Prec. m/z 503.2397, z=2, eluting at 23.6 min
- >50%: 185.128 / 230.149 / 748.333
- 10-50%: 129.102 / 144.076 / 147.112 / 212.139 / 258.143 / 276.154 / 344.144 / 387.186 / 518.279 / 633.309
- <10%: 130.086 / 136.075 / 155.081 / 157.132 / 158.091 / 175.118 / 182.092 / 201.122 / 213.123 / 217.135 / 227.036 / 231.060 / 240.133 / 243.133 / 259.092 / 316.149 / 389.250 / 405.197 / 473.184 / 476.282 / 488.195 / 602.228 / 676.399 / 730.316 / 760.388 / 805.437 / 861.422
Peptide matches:
#1 [+43.0058]-TIDDLEEK - 85%
Elemental formula: C41H68N10O19
Matched intensity: 69%
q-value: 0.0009
Organism: Homo sapiens
Measured neutral mass: 1004.465 Da
Order not fixed by the main ion series: none
Interpreted peaks: 230.149 [a2] | 748.333 [y6] | 276.154 [y2] | 258.143 [b2] | 518.279 [y4] | 147.112 [y1] | 129.102 [y1-H2O] | 344.144 [int IDD] | 633.309 [y5] | 387.186 [y3-H2O] | 861.422 [y7] | 405.197 [y3] | 473.184 [int DDLE] | 130.086 [y1-NH3] | 240.133 [b2-H2O] | 231.060 [int DD] | 243.133 [int LE] | 730.316 [b6] | 488.195 [b4] | 259.092 [int EE]

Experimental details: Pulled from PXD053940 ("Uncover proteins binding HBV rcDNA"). Derived from Homo sapiens. Sample conditions: strain: HepG2-NTCP-K7; material: cell extract; time: 5 min; extract: streptavidin bead pull-down, urea elution. Protein cleavage by trypsin. Spectra were recorded on Orbitrap Exploris 480 using HCD fragmentation.